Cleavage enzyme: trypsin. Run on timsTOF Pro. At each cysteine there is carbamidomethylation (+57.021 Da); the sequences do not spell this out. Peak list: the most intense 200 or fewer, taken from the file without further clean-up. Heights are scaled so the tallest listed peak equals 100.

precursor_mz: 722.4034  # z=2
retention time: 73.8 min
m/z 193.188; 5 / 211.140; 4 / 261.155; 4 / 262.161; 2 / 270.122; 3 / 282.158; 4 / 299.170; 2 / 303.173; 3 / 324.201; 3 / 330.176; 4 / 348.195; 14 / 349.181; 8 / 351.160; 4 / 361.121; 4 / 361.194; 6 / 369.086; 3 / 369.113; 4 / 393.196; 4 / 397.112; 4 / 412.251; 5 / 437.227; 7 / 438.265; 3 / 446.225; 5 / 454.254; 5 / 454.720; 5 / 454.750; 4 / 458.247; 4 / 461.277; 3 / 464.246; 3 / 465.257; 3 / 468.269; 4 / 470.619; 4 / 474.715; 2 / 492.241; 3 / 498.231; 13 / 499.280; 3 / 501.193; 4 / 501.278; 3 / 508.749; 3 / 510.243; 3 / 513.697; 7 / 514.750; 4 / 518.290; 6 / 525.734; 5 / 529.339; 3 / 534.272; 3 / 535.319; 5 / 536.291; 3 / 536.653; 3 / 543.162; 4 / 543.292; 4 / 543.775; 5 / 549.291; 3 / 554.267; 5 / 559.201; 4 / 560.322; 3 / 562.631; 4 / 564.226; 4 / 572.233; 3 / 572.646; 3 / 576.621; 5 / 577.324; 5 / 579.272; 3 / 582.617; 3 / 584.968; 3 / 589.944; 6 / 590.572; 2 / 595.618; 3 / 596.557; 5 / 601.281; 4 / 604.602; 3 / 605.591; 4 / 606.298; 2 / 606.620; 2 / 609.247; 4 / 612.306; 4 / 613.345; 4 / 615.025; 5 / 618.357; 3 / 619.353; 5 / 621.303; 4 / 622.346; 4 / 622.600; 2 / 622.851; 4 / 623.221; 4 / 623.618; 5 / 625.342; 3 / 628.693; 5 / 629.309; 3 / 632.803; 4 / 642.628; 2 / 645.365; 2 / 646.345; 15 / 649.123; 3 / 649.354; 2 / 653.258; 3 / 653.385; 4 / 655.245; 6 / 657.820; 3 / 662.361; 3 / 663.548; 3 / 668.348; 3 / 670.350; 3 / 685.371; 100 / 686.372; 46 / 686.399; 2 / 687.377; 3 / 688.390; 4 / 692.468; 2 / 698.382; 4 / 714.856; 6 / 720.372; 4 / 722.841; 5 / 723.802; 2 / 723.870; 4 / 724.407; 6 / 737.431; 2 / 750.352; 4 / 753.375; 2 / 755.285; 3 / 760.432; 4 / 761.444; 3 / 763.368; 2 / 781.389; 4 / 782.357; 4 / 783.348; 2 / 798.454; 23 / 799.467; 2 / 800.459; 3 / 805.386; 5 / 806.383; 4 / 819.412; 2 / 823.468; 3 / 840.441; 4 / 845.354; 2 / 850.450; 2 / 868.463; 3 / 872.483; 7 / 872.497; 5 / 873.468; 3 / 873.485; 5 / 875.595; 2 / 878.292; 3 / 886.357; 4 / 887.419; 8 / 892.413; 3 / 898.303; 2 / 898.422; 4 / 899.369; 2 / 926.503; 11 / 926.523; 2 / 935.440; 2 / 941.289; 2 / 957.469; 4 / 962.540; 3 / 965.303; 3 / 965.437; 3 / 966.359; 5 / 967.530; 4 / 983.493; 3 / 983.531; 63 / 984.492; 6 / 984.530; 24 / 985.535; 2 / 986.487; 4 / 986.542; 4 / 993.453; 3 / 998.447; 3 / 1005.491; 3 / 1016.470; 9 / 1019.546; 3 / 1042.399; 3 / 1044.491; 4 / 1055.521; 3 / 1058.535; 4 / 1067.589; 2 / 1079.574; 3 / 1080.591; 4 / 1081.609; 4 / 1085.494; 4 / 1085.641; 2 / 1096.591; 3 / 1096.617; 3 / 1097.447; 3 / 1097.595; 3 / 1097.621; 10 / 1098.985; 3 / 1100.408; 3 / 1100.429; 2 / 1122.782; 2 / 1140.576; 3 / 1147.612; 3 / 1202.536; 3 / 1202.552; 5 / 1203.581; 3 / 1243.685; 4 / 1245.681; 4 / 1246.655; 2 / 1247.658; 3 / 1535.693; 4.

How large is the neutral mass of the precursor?
(m/z − 1.00728) × 2 = 1442.792 Da.

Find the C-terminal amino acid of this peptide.
R = arginine.

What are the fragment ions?
- 361.194: y2+ +WR
- 685.371: y5+ +PNI
- 798.454: y6+ +I
- 926.503: y7+ +Q
- 983.531: y8+ +G
- 1096.617: y9+ +I
- 1243.685: y10+ +F
- 622.346: y10++
- 461.277: b4+
- 518.290: b5+ +G
- 646.345: b6+ +Q
- 668.348: y5-NH3+
- 1079.574: y9-NH3+
- 330.176: b3-H2O+
- 618.357: a6+
- 299.170: internal-IGQ
- 412.251: internal-IGQI
- 438.265: internal-IPNI
- 622.851: y10++ iso1
- 686.372: y5+ iso1
- 687.377: y5+ iso2
- 984.530: y8+ iso1
- 985.535: y8+ iso2

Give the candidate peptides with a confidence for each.
SLFIGQIPNIWR
Confidence: secure
Lower-ranked matches: none in contention

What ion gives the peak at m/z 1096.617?
m/z 1096.617 represents y9+, namely the last 9 residues (IGQIPNIWR), charge 1+.

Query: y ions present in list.
y2, y5, y6, y7, y8, y9 and y10.